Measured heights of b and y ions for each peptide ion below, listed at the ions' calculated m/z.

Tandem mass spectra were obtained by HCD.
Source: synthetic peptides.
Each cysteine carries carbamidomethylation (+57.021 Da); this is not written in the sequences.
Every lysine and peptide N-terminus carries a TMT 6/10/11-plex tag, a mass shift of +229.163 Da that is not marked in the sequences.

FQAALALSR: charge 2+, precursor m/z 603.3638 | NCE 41
(944.577 50) [b7]; (831.493 470) [b6]; (829.489 270) [y8]; (760.456 599) [b5];
(701.430 200) [y7]; (647.371 999) [b4]; (630.393 120) [y6]; (576.334 549) [b3];
(559.356 90) [y5]; (505.297 360) [b2]; (446.272 110) [y4]; (377.239 320) [b1];
(375.235 70) [y3]; (262.151 120) [y2]; (175.119 629) [y1]

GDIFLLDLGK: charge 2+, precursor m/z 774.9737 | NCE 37
(1262.756 20) [y9]; (1173.672 40) [b9]; (1147.729 100) [y8]; (1116.650 80) [b8];
(1034.645 150) [y7]; (1003.566 509) [b7]; (888.539 230) [b6]; (887.576 180) [y6];
(774.492 280) [y5]; (662.371 559) [b4]; (661.408 340) [y4]; (546.381 749) [y3];
(515.303 390) [b3]; (433.297 380) [y2]; (402.219 999) [b2]; (376.276 230) [y1];
(287.192 80) [b1]

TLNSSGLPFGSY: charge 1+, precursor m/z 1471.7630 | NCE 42
(902.514 50) [b7]; (789.430 529) [b6]; (732.409 490) [b5]; (645.377 400) [b4];
(570.256 20) [y5]; (558.345 619) [b3]; (444.302 470) [b2]; (331.218 999) [b1];
(269.113 80) [y2]; (182.081 80) [y1]

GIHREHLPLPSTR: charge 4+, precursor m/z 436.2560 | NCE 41
(959.537 50) [b6]; (822.478 80) [b5]; (693.436 20) [b4]; (670.388 110) [y6];
(585.341 20) [b8^2]; (573.336 70) [y5]; (536.814 160) [b7^2]; (480.272 979) [b6^2];
(460.251 999) [y4]; (411.743 230) [b5^2]; (400.276 100) [b2]; (363.199 210) [y3];
(347.222 120) [b4^2]; (320.517 30) [b6^3]; (287.192 30) [b1]; (276.167 40) [y2];
(230.629 60) [y4^2]; (175.119 270) [y1]

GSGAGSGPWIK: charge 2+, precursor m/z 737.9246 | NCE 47
(986.489 60) [b9]; (829.513 70) [y5]; (800.410 100) [b8]; (772.492 110) [y4];
(703.357 799) [b7]; (646.336 619) [b6]; (559.304 599) [b5]; (502.282 579) [b4];
(489.360 350) [y2]; (431.245 719) [b3]; (376.276 999) [y1]; (374.224 470) [b2];
(287.192 480) [b1]

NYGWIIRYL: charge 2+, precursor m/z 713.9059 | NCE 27
(1083.599 190) [y8]; (976.545 140) [b6]; (920.535 170) [y7]; (863.461 310) [b5];
(750.377 200) [b4]; (677.434 110) [y5]; (648.359 400) [b8^2]; (566.827 999) [b7^2];
(564.298 80) [b3]; (507.276 140) [b2]; (451.266 70) [y3]; (344.213 230) [b1];
(295.165 80) [y2]

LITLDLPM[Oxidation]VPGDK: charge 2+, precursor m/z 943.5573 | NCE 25
(1510.839 182) [b12]; (1430.776 91) [y11]; (1241.738 363) [b9]; (1216.645 182) [y9];
(1101.618 454) [y8]; (988.534 726) [y7]; (898.581 999) [b6]; (785.497 908) [b5];
(670.470 182) [b4]; (645.377 726) [y4]; (557.386 182) [b3]; (456.338 272) [b2];
(376.276 636) [y1]; (343.254 182) [b1]

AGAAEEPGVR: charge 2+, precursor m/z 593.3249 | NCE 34
(1011.531 120) [b9]; (912.462 210) [b8]; (885.442 230) [y9]; (758.388 909) [b6];
(757.384 50) [y7]; (686.347 30) [y6]; (629.346 450) [b5]; (557.304 160) [y5];
(500.303 110) [b4]; (429.266 210) [b3]; (428.262 999) [y4]; (358.229 30) [b2];
(301.207 140) [b1]; (175.119 470) [y1]

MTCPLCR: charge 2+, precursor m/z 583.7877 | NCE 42
(832.426 120) [b5]; (806.365 170) [y6]; (719.342 70) [b4]; (705.317 110) [y5];
(622.289 999) [b3]; (545.286 300) [y4]; (462.258 430) [b2]; (448.234 30) [y3];
(361.211 400) [b1]; (353.162 40) [y5^2]; (335.150 150) [y2]; (175.119 949) [y1]

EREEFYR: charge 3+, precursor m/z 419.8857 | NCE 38
(920.468 61) [b5]; (773.399 61) [b4]; (743.336 280) [y5]; (614.293 451) [y4];
(485.251 828) [y3]; (460.737 317) [b5^2]; (450.222 244) [y6^2]; (387.203 999) [b4^2];
(359.213 353) [b1]; (338.182 634) [y2]; (322.682 183) [b3^2]; (258.161 305) [b2^2];
(243.129 61) [y3^2]; (175.119 962) [y1]

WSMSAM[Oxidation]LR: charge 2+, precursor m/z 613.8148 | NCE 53
(792.391 70) [b5]; (721.354 310) [b4]; (634.322 310) [b3]; (503.282 599) [b2];
(416.250 470) [b1]; (288.203 280) [y2]; (175.119 999) [y1]

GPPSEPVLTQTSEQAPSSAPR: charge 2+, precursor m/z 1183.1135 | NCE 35
(1981.983 130) [y19]; (1884.930 70) [y18]; (1797.898 80) [y17]; (1751.901 100) [b15];
(1680.864 100) [b14]; (1668.855 999) [y16]; (1571.802 70) [y15]; (1552.806 80) [b13];
(1472.734 340) [y14]; (1423.763 30) [b12]; (1359.650 440) [y13]; (1336.731 70) [b11];
(1258.602 180) [y12]; (1235.683 100) [b10]; (1130.544 240) [y11]; (1107.625 180) [b9];
(1040.021 619) [y20^2]; (1029.496 180) [y10]; (1006.577 260) [b8]; (991.495 30) [y19^2];
(942.464 60) [y9]; (893.493 290) [b7]; (834.931 20) [y16^2]; (813.421 310) [y8];
(794.425 100) [b6]; (697.372 969) [b5]; (685.363 210) [y7]; (614.326 390) [y6];
(568.329 250) [b4]; (517.273 20) [y5]; (481.297 20) [b3]; (430.241 70) [y4];
(384.244 230) [b2]; (343.209 90) [y3]; (287.192 629) [b1]; (272.172 190) [y2];
(175.119 70) [y1]

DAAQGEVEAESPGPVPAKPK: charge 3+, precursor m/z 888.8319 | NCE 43
(1470.691 30) [b13]; (1348.872 30) [y9]; (1316.617 40) [b11]; (1251.819 20) [y8];
(1229.585 80) [b10]; (1194.797 40) [y7]; (1100.542 110) [b9]; (1097.745 20) [y6];
(1029.505 280) [b8]; (998.676 480) [y5]; (901.624 50) [y4]; (900.462 250) [b7];
(830.586 90) [y3]; (801.394 999) [b6]; (674.939 50) [y9^2]; (672.351 340) [b5];
(626.413 30) [y8^2]; (615.330 450) [b4]; (597.902 20) [y7^2]; (499.842 450) [y5^2];
(487.271 480) [b3]; (473.328 899) [y2]; (451.315 30) [y4^2]; (416.234 310) [b2];
(415.797 50) [y3^2]; (376.276 150) [y1]; (345.197 350) [b1]